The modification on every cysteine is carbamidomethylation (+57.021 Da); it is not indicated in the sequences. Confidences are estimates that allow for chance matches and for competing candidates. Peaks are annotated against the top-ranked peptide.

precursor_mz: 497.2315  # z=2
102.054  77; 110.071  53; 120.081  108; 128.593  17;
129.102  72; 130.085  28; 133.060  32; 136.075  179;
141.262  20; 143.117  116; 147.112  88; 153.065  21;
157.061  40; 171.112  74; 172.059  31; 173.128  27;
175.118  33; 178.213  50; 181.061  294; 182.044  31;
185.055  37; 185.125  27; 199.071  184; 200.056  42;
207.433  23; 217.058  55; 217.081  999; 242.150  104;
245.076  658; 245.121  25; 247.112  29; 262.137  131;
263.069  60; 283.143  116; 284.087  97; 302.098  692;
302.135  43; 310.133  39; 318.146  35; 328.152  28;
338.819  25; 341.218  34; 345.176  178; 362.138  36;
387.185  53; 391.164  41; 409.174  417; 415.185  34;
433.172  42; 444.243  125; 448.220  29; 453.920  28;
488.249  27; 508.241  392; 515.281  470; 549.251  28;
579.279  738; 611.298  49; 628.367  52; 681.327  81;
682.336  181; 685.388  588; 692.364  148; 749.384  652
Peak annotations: 147.112 = y1+ +K; 262.137 = y2+ +D; 409.174 = y3+ +M[+15.9949]; 508.241 = y4+ +V; 579.279 = y5+ +A; 692.364 = y6+ +L; 749.384 = y7+ +G; 245.076 = b2+ +DE; 302.098 = b3+ +G; 415.185 = b4+ +L; 129.102 = y1-H2O+; 130.085 = y1-NH3+; 345.176 = y3-CH4SO+; 391.164 = y3-H2O+; 444.243 = y4-CH4SO+; 515.281 = y5-CH4SO+; 628.367 = y6-CH4SO+; 685.388 = y7-CH4SO+; 284.087 = b3-H2O+; 217.081 = a2+; 387.185 = a4+; 143.117 = internal GL-CO; 171.112 = internal GL; 242.150 = internal GLA; 247.112 = internal VM[+15.9949]; 263.069 = internal M[+15.9949]D; 318.146 = internal AVM[+15.9949]; 341.218 = internal GLAV; 362.138 = internal VM[+15.9949]D; 433.172 = internal AVM[+15.9949]D; 102.054 = immonium E
Rank 1: DEGLAVM[+15.9949]DK (99%)
Molecular formula: C40H68N10O17S
Theoretical neutral mass: 992.4485 Da
Precursor mass error: -0.0 ppm
Intensity explained: 78%
Cleavages seen: 7 of 8
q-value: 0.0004
Neutral mass: 992.448 Da

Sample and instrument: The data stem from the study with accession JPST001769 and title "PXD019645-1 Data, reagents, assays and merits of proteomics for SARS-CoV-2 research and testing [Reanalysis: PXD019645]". The sample was digested using trypsin. Analysis was carried out on Orbitrap Fusion Lumos.